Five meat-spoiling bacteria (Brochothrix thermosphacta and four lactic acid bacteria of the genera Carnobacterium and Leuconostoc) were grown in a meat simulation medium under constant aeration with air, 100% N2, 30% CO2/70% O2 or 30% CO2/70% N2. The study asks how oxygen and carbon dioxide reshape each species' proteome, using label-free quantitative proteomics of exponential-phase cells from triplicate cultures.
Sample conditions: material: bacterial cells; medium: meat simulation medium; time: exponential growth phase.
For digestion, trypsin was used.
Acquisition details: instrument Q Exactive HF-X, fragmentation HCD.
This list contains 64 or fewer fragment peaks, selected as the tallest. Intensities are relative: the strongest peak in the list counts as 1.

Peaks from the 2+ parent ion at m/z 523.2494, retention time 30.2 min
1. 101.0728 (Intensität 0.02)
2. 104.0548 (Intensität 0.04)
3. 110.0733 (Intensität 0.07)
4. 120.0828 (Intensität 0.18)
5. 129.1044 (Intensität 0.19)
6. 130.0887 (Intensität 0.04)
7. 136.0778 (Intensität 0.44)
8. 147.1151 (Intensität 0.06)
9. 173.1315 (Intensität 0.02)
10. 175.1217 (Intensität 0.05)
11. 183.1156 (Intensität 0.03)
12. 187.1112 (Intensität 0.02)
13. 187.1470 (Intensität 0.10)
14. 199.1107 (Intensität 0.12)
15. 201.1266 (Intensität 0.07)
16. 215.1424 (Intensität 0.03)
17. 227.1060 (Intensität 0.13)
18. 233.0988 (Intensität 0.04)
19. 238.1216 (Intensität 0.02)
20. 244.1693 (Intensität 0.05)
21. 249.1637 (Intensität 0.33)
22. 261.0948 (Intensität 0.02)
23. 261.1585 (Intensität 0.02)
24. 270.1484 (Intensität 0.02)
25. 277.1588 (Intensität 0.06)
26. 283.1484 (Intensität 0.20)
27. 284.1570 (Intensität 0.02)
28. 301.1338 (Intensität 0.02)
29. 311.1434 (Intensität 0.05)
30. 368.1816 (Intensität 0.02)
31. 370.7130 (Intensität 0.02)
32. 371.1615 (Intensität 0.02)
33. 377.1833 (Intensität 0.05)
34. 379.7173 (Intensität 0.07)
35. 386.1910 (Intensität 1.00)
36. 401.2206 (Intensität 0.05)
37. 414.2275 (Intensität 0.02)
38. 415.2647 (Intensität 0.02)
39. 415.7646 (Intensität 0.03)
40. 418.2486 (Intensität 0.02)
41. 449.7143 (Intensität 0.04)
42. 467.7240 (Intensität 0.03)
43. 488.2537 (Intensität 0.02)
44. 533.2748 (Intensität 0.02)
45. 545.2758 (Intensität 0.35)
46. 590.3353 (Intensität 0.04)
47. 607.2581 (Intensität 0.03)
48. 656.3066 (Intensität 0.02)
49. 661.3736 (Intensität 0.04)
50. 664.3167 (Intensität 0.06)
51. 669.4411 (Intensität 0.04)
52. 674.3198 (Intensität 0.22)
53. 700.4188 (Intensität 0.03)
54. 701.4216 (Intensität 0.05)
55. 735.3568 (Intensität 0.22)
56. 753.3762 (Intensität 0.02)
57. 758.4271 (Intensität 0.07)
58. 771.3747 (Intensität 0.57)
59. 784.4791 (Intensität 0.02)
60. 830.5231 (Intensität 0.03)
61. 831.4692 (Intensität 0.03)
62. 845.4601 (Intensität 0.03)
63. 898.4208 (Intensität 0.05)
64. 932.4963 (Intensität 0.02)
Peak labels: 104.0548 is Imm-M, 120.0828 is Imm-F, 129.1044 is y1-18, 130.0887 is y1-17, 136.0778 is Imm-Y, 147.1151 is y1, 283.1484 is a2, 311.1434 is b2, 368.1816 is y6^2, 401.2206 is y3-17, 418.2486 is y3, 449.7143 is y7^2, 533.2748 is y4, 664.3167 is y5, 735.3568 is y6, 898.4208 is y7
Top hit: FYAMDRDK
Conf.: high, 99%
Not ruled out: none
Mods: none | Elemental formula: C46H68N12O14S | Theoretical neutral mass: 1044.4699 Da | Precursor mass error: +13.7 ppm | Share of listed intensity explained: 29% | Backbone bonds with an ion: 6 of 7 | Residues the ladder does not order: R6-D7